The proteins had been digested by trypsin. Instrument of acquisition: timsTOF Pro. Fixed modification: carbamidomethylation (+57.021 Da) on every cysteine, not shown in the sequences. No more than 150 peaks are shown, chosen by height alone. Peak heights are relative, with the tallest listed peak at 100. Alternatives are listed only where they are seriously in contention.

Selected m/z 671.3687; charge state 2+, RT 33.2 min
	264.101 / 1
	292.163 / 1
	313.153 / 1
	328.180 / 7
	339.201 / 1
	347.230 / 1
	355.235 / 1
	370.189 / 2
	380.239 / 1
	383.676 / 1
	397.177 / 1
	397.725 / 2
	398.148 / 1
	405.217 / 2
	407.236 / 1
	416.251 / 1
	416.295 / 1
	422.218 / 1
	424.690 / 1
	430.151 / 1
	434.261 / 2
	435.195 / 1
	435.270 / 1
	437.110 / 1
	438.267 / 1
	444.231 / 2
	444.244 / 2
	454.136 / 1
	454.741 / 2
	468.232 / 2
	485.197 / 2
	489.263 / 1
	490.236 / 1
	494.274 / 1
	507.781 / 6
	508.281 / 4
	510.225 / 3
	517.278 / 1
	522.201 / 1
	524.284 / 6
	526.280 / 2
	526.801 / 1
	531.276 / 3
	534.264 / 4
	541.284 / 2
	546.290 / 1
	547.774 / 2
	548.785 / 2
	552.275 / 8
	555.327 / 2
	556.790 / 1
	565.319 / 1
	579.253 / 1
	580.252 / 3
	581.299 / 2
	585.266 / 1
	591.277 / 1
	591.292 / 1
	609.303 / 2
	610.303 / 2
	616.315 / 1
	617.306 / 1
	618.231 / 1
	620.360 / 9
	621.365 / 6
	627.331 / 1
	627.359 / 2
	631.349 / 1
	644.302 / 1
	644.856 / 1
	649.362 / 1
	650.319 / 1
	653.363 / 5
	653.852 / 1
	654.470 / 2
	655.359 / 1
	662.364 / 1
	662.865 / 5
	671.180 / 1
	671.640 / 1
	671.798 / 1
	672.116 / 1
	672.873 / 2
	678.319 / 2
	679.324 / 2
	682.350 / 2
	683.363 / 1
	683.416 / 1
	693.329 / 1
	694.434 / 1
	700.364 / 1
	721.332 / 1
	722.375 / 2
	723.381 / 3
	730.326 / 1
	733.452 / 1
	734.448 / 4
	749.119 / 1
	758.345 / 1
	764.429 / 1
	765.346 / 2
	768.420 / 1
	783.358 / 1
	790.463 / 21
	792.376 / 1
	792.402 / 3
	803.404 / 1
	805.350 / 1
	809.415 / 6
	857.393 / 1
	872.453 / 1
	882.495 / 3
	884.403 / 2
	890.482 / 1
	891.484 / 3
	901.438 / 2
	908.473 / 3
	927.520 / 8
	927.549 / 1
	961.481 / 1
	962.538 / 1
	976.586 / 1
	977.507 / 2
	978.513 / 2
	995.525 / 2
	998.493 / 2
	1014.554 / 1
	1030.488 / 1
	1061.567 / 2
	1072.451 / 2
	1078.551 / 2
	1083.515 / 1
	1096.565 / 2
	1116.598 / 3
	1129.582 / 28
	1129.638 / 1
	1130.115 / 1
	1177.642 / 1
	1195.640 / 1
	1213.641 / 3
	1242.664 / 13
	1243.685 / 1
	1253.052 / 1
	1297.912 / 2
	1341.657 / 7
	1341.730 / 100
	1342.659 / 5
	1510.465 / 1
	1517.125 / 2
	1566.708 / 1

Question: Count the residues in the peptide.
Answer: Its length is 13 residues.

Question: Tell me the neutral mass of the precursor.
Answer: 1340.723 Da = 2 × (m/z − 1.00728).

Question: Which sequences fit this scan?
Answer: VLDSHGLSVSTVK
Conf.: 0.99
Could also be: -

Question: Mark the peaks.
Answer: 1341.730 precursor | 1129.582 y11 | 790.463 y8 | 1242.664 y12 | 620.360 y6 | 927.520 y9 | 552.275 b5 | 328.180 b3 | 507.781 y10++ | 809.415 b8 | 524.284 a5 | 621.365 y6 M+1 | 662.865 precursor-NH3++ | 534.264 b5-H2O | 508.281 y10++ M+1 | 908.473 b9 | 609.303 b6 | 1078.551 b11-H2O | 1096.565 b11 | 977.507 b10-H2O | 978.513 b10-H2O M+1 | 995.525 b10 | 548.785 b11++ | 454.741 b9++ | 405.217 b8++ | 434.261 y4 | 610.303 b6 M+1 | 722.375 b7 | 581.299 a6 | 1177.642 b12-H2O | 489.263 b10-H2O++ | 556.790 y11-NH3++ | 890.482 b9-H2O | 1195.640 b12 | 416.251 y4-H2O | 733.452 y7 | 1014.554 y10 | 591.292 b6-H2O | 662.364 precursor-H2O++ | 347.230 y3

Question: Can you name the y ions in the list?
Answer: y3, y4, y6, y7, y8, y9, y10, y11 and y12.

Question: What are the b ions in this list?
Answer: b3, b5, b6, b7, b8, b9, b10, b11 and b12.

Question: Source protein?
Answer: Immunoglobulin V-set domain-containing protein (A0A8C7Q7T1, Oncorhynchus mykiss), residues 282 to 294 (not unique: other genes encoding it, 7).

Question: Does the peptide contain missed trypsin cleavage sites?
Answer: It has none.